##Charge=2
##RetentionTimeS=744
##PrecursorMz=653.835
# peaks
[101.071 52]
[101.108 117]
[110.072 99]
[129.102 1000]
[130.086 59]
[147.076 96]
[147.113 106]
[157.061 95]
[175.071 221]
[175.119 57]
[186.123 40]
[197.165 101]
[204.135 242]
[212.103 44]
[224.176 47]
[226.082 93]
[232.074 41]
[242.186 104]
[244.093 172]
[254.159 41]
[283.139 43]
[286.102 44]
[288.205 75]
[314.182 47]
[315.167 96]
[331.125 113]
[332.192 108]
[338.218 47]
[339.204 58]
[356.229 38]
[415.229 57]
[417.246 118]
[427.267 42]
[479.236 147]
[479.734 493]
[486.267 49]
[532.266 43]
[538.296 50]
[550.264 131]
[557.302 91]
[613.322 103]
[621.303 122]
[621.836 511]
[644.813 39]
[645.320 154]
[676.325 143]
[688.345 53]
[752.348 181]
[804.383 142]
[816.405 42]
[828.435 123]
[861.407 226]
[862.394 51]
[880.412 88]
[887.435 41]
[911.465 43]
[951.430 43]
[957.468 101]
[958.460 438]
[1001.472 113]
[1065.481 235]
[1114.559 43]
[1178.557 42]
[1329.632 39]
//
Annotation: 101.071 imm Q; 101.108 a1; 129.102 y1-H2O; 130.086 y1-NH3; 147.113 y1; 186.123 y2-H2O; 204.135 y2; 224.176 b2-H2O; 242.186 b2; 314.182 y3-H2O; 315.167 y3-NH3; 332.192 y3; 338.218 b3-H2O; 339.204 b3-NH3; 356.229 b3; 415.229 y4-CH4SO; 427.267 b4; 479.236 y4; 479.734 b9-NH3++; 486.267 y5-CH4SO; 538.296 b5-NH3; 550.264 y5; 557.302 y6-CH4SO; 621.303 y6; 621.836 parent-CH4SO++; 645.320 parent-NH3++; 688.345 y7-CH4SO; 752.348 y7; 816.405 y8-CH4SO; 828.435 b8; 880.412 y8; 887.435 y9-CH4SO; 951.430 y9; 957.468 b9-H2O; 958.460 b9-NH3; 1065.481 y10; 1114.559 y11-CH4SO; 1178.557 y11
Possible peptides:
#1 KLNAQMAAM(+15.99)QGK - 99%
Mods: oxidation on M9 | Intensity explained: 69% | Bonds covered: 11 of 11 | Protein match: SCP-2 sterol transfer family protein (MXAN_2963, Q1D851) | Location: 78-89 | Taxon: Myxococcus xanthus | Measured neutral mass: 1305.655 Da | Residues whose order the peaks leave open: none

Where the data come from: The sample originates from Myxococcus xanthus DK 1622. Sample details: strain: DK1622 derivative. Enzyme used for proteolysis: trypsin. The experiment used Q Exactive as its mass spectrometer.